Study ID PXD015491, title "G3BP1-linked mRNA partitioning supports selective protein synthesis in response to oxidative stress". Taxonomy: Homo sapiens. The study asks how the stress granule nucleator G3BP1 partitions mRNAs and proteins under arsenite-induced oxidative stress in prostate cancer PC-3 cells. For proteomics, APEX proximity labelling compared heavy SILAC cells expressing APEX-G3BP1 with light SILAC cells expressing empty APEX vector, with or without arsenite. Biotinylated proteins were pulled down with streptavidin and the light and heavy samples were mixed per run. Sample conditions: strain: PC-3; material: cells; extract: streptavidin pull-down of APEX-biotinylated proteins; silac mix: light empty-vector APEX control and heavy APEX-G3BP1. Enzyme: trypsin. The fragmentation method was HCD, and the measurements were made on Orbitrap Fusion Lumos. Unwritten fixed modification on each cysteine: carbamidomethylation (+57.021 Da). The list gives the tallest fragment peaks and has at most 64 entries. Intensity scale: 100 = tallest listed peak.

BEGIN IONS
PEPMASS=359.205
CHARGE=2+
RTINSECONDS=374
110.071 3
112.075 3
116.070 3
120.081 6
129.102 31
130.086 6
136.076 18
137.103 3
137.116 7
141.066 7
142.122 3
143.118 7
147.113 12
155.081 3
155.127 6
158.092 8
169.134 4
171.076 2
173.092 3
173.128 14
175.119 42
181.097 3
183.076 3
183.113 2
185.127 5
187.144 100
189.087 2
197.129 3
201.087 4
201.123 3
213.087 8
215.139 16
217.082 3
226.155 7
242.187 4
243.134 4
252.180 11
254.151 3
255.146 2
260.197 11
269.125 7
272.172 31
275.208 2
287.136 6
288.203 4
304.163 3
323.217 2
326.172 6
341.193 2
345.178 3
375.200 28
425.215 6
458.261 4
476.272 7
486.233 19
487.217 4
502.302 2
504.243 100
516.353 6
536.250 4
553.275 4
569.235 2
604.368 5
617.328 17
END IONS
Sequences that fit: not identified